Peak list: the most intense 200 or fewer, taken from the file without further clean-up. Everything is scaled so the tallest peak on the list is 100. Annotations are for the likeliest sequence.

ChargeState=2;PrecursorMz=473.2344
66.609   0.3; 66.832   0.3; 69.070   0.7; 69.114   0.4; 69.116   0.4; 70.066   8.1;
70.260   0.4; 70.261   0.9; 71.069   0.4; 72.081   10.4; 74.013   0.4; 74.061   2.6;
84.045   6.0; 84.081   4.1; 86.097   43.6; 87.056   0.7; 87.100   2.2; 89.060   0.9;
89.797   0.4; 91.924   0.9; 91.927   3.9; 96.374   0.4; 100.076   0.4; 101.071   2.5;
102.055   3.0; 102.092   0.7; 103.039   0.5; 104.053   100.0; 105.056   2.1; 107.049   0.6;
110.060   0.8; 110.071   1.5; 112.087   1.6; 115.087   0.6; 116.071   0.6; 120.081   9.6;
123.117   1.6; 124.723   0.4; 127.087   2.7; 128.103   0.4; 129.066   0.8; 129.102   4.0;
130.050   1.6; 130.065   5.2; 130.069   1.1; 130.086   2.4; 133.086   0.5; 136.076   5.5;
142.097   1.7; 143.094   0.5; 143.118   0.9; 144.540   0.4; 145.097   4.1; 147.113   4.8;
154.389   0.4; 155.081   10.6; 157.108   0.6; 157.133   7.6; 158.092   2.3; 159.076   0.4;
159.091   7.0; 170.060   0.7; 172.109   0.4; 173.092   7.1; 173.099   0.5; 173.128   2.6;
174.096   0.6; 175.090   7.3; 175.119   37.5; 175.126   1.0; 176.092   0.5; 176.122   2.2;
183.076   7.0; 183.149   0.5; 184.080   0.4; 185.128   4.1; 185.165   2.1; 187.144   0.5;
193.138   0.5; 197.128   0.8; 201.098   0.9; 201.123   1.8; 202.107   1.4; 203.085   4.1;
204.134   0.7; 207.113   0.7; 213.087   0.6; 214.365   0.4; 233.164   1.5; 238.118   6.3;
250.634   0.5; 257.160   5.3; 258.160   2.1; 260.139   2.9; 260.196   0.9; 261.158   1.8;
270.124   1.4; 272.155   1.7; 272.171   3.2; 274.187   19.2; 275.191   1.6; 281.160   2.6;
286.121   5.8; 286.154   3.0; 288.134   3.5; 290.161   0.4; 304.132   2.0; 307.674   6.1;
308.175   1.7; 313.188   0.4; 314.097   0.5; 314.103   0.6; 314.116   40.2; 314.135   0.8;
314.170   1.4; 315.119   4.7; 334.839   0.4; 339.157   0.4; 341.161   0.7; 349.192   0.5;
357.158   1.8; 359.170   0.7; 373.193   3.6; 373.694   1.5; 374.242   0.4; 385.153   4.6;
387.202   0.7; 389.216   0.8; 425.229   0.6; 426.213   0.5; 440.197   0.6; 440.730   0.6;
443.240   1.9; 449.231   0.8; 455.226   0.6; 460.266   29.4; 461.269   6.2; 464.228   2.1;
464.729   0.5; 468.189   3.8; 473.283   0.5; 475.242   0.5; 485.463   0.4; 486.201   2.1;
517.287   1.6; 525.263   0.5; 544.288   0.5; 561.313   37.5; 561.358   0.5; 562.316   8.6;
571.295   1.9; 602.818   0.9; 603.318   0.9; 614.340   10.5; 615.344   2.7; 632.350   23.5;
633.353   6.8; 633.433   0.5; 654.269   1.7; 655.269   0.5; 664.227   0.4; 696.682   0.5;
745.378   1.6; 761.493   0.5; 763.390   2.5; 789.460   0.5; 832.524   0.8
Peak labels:
imm(V)	72.081
imm(T)	74.061
a1	84.045
imm(Q)	101.071
imm(M)	104.053
imm(M) 13C	105.056
imm(R-NH3)	112.087
int. AT-CO	145.097
a2	155.081
y1-H2O	157.108
y1-NH3	158.092
imm(W)	159.091
int. AT	173.092
int. AT 13C	174.096
int. AM-CO	175.090
y1	175.119
int. AM-CO 13C	176.092
y1 13C	176.122
b2	183.076
b2 13C	184.080
int. AM	203.085
y2-NH3	257.160
int. WV-CO	258.160
int. TW-CO	260.139
int. TW-H2O	270.124
y4-H2O²⁺	272.155
y2	274.187
y2 13C	275.191
y4²⁺	281.160
a3	286.121
int. WV	286.154
int. TW	288.134
int. MAT	304.132
y5-H2O²⁺	307.674
y5-H2O²⁺ 13C	308.175
b3	314.116
b3 13C	315.119
int. ATW-H2O	341.161
a4	357.158
int. ATW	359.170
y6-H2O²⁺	373.193
y6-H2O²⁺ 13C	373.694
b4	385.153
int. TWV	387.202
y3-NH3	443.240
y3	460.266
y3 13C	461.269
parent-H2O²⁺	464.228
parent-H2O²⁺ 13C	464.729
b5-H2O	468.189
b5	486.201
y4-NH3	544.288
y4	561.313
y4 13C	562.316
y5-H2O	614.340
y5-H2O 13C	615.344
y5	632.350
y5 13C	633.353
b6-H2O	654.269
b6-H2O 13C	655.269
y6-H2O	745.378
y6	763.390
Match: (-17.03)-QAMATWVR
Probability correct: 99%
Mods: cyclisation to pyroglutamate on the N-terminus; Elemental formula: C42H64N12O11S; Theoretical neutral mass: 944.4538 Da; Precursor error: +0.4 ppm; Explained intensity: 72%; Backbone bonds with an ion: 6 of 7; From protein: Uroporphyrinogen decarboxylase (URO-D) domain-containing protein (TEPIRE1_0326, U4QKJ7); Protein positions: 172-179; Taxon: Tepidanaerobacter acetatoxydans; Observed mass: 944.454 Da; Stretches of unproven order: Q1-A2

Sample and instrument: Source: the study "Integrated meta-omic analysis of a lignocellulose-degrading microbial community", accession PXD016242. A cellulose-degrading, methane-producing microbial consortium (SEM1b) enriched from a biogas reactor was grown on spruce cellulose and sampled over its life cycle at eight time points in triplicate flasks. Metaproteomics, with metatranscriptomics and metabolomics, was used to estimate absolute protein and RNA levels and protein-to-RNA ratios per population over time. Recorded for this sample: organism: SEM1b microbial consortium (Ruminiclostridium thermocellum, Coprothermobacter proteolyticus, Methanothermobacter thermautotrophicus and others); material: cells from culture; medium: spruce cellulose medium; time: 18 h. Enzyme used for proteolysis: trypsin. Acquisition details: instrument Q Exactive, fragmentation HCD.